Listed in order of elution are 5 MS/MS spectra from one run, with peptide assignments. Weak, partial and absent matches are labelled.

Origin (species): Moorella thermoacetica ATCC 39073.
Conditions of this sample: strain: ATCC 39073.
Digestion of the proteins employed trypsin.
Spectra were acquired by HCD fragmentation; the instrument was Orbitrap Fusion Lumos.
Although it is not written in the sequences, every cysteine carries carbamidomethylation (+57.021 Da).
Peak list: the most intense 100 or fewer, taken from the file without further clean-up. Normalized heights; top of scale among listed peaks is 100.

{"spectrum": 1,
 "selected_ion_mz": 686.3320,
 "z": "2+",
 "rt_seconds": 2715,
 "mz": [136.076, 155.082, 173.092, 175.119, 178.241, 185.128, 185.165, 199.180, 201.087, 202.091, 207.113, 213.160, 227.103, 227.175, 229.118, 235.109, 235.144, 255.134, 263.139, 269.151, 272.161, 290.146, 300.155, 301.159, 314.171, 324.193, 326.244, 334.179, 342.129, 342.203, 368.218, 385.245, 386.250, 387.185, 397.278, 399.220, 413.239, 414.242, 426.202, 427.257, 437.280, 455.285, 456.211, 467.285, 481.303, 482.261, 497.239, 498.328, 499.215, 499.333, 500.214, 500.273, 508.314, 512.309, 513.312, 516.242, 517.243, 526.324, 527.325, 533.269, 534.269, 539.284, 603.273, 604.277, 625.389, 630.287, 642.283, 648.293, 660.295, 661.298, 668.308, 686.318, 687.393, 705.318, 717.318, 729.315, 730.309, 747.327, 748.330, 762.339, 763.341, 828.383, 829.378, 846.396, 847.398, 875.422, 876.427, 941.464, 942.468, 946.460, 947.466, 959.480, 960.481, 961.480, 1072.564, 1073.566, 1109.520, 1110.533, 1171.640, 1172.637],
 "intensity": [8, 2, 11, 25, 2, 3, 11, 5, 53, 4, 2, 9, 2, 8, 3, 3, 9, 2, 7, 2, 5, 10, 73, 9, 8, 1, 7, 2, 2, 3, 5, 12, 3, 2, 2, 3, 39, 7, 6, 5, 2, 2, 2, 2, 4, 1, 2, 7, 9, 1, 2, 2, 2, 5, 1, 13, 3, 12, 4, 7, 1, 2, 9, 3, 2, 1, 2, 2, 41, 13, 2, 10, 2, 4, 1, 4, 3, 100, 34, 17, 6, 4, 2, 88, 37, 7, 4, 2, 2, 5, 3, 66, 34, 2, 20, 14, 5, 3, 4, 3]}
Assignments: y1 +R (175.119); y5 (533.269); y6 +N(+0.98) (648.293); y7 +G (705.318); y8 +G (762.339); y9 +I (875.422); y10 +A (946.460); y11 +Y (1109.520); b2 +YV (263.139); b3 +Y (426.202); b4 +A (497.239); y5-NH3 (516.242); y6-H2O (630.287); a2 (235.144); imm. Y (136.076); y5-NH3 isotope (517.243); y5 isotope (534.269); y8 isotope (763.341); y9 isotope (876.427); y10 isotope (947.466); y11 isotope (1110.533)
Shortlist:
1) YVYAIGGN(+0.98)SEAAR - highly likely
PTMs: deamidation on N8; Formula: C60H90N16O21; Backbone bonds with an ion: 8 of 12; Neutral mass: 1370.649 Da; Residues whose order the peaks leave open: Y1-V2, S9-A12

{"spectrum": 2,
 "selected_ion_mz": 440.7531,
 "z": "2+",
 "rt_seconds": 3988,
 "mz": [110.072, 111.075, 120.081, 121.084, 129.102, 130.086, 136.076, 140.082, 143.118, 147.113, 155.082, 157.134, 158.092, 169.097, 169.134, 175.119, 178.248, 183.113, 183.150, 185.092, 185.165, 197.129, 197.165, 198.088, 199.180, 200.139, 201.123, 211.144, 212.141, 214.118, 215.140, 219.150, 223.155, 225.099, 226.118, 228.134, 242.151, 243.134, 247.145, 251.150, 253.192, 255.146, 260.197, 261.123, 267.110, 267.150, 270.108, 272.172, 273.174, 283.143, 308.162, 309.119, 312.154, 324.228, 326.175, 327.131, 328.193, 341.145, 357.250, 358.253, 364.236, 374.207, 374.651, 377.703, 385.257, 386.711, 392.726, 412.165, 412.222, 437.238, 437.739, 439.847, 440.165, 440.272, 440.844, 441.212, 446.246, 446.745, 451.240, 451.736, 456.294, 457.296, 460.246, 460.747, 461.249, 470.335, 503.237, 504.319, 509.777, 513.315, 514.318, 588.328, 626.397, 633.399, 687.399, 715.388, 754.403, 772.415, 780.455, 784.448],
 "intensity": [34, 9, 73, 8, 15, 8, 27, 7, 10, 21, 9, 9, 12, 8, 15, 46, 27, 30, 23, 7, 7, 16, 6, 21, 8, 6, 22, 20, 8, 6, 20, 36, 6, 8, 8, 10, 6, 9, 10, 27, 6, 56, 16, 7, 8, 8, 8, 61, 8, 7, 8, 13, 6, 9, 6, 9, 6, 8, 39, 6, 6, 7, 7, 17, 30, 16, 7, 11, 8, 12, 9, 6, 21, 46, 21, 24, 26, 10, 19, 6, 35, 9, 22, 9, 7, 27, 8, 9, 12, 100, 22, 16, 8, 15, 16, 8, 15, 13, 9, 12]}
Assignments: y1 +K (147.113); y2 +I (260.197); y3 +P (357.250); y4 +F (504.319); y1-H2O (129.102); y1-NH3 (130.086); b6-H2O (715.388); a2 (201.123); imm. F (120.081); imm. F isotope (121.084); y3 isotope (358.253)
Shortlist:
1) EVFFPIK picked at isotope +1 - more likely than not
Neutral mass: 879.492 Da (M+1 peak)

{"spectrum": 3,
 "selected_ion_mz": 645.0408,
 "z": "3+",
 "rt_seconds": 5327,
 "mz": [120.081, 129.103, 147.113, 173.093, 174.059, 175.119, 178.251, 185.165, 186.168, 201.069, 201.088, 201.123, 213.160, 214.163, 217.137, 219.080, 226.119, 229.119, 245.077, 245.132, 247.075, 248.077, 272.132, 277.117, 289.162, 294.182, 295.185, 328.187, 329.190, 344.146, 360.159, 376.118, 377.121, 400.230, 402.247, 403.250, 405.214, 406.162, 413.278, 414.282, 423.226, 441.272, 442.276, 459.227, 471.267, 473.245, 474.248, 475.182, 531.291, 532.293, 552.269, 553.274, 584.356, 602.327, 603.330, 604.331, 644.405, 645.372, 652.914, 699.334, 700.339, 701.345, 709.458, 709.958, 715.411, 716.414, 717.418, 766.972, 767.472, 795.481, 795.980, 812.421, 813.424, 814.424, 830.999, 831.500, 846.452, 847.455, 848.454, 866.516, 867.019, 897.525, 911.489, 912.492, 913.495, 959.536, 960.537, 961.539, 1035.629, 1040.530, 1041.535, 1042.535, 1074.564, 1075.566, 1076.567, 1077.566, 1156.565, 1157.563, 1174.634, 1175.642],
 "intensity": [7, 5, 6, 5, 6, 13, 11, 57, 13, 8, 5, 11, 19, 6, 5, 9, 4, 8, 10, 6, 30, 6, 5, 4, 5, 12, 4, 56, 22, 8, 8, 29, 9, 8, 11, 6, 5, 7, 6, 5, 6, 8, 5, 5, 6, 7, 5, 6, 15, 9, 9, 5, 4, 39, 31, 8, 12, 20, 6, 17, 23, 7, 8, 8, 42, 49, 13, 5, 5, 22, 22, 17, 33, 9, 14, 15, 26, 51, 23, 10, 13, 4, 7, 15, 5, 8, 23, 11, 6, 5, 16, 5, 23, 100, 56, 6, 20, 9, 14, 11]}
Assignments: y1 +R (175.119); y4 +PAG (400.230); y5 +A (471.267); y6 +L (584.356); y11 (1035.629); y13++ +LR (652.914); y14++ +I (709.458); y15++ +D (766.972); y16++ +G (795.481); y17++ +A (830.999); y18++ +A (866.516); b2 +EA (201.088); a2 (173.093); y14++ isotope (709.958); y15++ isotope (767.472); y16++ isotope (795.980); y17++ isotope (831.500); y18++ isotope (867.019)
Shortlist:
1) EAAAGDILRPGLALLAPAGR picked at isotope +1 - highly likely
PTMs: none; Formula: C85H146N26O25; Backbone bonds with an ion: 11 of 19; Neutral mass: 1932.101 Da (M+1 peak); Residues whose order the peaks leave open: E1-A2, L8-R9, P10-L14, P17-G19

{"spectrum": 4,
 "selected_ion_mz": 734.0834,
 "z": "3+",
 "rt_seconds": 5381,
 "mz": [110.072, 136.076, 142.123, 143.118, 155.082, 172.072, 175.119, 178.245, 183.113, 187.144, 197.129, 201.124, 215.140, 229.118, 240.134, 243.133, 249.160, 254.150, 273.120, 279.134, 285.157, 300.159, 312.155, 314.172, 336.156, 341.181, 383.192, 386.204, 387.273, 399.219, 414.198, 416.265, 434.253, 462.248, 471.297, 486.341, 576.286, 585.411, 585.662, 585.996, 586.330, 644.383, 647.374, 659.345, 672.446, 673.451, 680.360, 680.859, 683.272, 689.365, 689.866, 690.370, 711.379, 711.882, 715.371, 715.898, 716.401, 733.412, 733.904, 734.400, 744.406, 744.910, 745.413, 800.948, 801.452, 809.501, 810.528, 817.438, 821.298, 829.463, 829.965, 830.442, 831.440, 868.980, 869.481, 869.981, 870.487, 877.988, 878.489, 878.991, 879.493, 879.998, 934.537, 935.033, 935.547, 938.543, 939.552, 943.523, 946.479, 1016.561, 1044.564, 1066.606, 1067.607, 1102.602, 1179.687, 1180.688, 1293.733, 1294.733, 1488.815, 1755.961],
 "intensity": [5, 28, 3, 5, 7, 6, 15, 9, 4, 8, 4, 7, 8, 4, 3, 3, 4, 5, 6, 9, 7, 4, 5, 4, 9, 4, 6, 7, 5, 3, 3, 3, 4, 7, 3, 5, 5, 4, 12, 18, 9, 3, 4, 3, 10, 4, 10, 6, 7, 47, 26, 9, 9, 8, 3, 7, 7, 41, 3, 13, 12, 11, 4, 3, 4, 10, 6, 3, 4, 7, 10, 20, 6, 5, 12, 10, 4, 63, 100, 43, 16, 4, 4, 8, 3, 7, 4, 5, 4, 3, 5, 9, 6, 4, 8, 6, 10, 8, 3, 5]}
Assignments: y1 +R (175.119); y4 +GAL (416.265); y6 +VE (644.383); y8 +GE (830.442); y9 +L (943.523); y10 +T (1044.564); y6-NH3++ (314.172); b10-NH3 (1066.606); y8 isotope (831.440); b10-NH3 isotope (1067.607)
Shortlist:
1) KRPVILSTGMATLGEVEGALR picked at isotope +2 - more likely than not
Neutral mass: 2199.228 Da (M+2 peak)

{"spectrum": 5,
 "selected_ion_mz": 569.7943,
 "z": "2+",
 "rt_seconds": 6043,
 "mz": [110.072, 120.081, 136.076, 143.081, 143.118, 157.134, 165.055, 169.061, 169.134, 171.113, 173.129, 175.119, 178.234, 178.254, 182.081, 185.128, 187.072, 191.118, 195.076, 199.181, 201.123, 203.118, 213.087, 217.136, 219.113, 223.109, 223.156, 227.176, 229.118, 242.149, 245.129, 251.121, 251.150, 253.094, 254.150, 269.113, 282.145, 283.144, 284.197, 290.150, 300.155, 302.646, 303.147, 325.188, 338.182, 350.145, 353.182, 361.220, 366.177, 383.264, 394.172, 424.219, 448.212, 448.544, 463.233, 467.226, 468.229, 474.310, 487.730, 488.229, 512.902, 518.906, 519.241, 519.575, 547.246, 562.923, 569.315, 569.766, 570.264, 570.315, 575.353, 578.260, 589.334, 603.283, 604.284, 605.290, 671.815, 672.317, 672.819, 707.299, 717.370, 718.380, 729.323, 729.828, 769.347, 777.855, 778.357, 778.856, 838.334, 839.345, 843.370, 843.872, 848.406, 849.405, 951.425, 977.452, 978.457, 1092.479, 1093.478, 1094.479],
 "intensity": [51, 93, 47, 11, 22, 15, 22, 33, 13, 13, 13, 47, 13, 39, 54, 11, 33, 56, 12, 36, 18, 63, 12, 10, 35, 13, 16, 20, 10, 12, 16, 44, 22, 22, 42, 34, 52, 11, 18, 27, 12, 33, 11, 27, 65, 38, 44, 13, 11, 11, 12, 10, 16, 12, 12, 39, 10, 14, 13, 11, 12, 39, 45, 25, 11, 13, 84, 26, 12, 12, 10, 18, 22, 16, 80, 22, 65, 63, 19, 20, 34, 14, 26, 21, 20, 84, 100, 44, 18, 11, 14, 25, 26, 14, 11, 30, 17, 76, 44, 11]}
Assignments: y1 +Y (182.081); y2 +S (269.113); b2 +IL (227.176); b3 +G (284.197); a2 (199.181); imm. Y (136.076)
Shortlist:
1) ILGLVENMSY - more likely than not
Neutral mass: 1137.574 Da